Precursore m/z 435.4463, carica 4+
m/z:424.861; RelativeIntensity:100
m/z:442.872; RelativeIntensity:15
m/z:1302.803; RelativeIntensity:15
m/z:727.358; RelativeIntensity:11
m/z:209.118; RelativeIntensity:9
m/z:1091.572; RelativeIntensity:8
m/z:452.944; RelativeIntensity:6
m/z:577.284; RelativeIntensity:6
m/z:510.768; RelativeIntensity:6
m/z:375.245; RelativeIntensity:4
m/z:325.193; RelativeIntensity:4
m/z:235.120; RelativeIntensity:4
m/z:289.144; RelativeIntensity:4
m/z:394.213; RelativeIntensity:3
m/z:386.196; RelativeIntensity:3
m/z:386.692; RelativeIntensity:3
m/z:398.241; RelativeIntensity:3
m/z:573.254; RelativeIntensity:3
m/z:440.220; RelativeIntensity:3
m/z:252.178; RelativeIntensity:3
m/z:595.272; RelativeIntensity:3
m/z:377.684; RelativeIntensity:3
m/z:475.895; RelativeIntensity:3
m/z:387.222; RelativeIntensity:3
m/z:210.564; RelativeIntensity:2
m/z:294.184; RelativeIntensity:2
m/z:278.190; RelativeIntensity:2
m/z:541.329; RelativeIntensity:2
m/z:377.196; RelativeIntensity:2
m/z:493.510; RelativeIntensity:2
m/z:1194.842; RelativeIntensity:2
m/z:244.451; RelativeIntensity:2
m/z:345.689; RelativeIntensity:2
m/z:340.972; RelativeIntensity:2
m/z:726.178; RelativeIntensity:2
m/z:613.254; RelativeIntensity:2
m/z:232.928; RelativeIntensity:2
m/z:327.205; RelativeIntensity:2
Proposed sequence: TPHYGSQT[Phospho]PLHDGSR[Label:13C(6)] (0.40); else TPHYGS[Phospho]QTPLHDGSR[Label:13C(6)] (0.15); else T[Phospho]PHYGSQTPLHDGSR[Label:13C(6)] (0.15); else TPHY[Phospho]GSQTPLHDGSR[Label:13C(6)] (0.15)
From protein: Transcription elongation factor SPT5 (SUPT5H, O00267); Organism: Homo sapiens; Neutral mass: 1737.756 Da
Peak assignments (top candidate): 289.144 is y5++; 325.193 is y3+; 345.689 is y6++; 394.213 is y7++; 440.220 is y4+; 577.284 is y5+

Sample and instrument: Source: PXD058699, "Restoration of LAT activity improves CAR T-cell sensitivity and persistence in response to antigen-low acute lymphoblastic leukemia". Organism of origin: Homo sapiens. Cleaved with trypsin. Spectra from Q Exactive HF-X. The software merged each recognised isotope cluster into one peak at charge 1.